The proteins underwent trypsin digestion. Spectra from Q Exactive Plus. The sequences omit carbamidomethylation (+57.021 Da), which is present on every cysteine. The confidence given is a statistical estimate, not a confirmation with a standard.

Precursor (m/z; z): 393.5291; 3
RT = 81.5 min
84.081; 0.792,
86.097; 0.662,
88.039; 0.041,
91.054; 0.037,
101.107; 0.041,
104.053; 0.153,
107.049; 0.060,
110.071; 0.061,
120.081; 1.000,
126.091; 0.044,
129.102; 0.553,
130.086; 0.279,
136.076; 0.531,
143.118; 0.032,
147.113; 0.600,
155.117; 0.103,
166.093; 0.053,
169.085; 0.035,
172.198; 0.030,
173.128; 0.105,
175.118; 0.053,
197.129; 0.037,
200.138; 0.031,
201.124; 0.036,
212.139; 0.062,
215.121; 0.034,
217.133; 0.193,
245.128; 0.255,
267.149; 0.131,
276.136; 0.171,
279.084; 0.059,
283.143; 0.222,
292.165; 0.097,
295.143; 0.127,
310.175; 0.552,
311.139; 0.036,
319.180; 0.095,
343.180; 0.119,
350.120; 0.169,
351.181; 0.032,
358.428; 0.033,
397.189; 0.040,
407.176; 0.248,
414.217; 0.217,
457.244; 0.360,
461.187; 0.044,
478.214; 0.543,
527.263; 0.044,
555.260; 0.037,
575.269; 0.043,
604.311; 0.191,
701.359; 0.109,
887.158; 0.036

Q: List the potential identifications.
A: KM[Oxidation]MAPFFYK - good or KMM[Oxidation]APFFYK - speculative

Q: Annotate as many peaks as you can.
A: 120.081 (F immonium); 84.081 (K-NH3 immonium); 147.113 (y1); 129.102 (y1-H2O); 310.175 (y2); 478.214 (b4); 136.076 (Y immonium); 457.244 (y3); 130.086 (y1-NH3); 245.128 (internal PF); 407.176 (b3); 283.143 (internal FY-CO); 414.217 (b4-CH4SO); 217.133 (internal PF-CO); 604.311 (y4); 276.136 (b2); 350.120 (internal M[Oxidation]MA); 104.053 (M immonium); 267.149 (internal FF-CO); 295.143 (internal FF); 343.180 (b3-CH4SO); 701.359 (y5); 292.165 (y2-H2O); 212.139 (b2-CH4SO); 279.084 (internal M[Oxidation]M); 461.187 (b4-NH3); 575.269 (b5); 101.107 (a1); 555.260 (internal PFFY); 311.139 (internal FY); 351.181 (y5 2+)